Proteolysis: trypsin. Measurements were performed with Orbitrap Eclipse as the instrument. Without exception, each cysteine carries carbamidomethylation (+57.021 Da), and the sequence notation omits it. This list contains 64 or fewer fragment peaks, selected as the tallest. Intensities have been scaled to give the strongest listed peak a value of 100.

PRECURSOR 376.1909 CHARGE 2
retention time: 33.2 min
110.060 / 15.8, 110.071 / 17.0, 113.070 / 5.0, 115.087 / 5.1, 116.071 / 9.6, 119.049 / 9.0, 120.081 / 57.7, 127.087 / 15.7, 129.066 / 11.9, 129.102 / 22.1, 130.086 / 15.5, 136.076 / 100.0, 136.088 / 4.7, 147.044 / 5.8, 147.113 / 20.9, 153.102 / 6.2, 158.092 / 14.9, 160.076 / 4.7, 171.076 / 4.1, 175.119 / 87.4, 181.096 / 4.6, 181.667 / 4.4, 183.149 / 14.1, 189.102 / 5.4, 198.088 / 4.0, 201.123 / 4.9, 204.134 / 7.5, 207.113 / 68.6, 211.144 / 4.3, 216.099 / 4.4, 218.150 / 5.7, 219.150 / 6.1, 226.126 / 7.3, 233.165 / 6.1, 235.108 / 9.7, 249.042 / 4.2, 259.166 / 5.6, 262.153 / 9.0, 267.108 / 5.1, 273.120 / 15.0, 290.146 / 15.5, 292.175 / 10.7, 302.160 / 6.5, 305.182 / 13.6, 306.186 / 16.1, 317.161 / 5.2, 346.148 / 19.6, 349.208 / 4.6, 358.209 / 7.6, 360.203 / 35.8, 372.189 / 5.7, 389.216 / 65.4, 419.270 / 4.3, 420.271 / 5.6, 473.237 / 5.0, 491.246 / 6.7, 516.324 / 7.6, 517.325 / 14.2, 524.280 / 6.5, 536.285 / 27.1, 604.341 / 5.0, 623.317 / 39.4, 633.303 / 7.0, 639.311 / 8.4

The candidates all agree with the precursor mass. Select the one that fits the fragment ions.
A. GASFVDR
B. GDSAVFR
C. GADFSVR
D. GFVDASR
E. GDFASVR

Option A.

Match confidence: near certain, 99%
What each peak is: imm(F) 120.08 | b2 129.07 | y1-17 158.09 | y1 175.12 | b3-18 198.09 | b3 216.10 | y2-17 273.12 | y2 290.15 | y3-17 372.19 | y3 389.22 | y4 536.29 | y5 623.32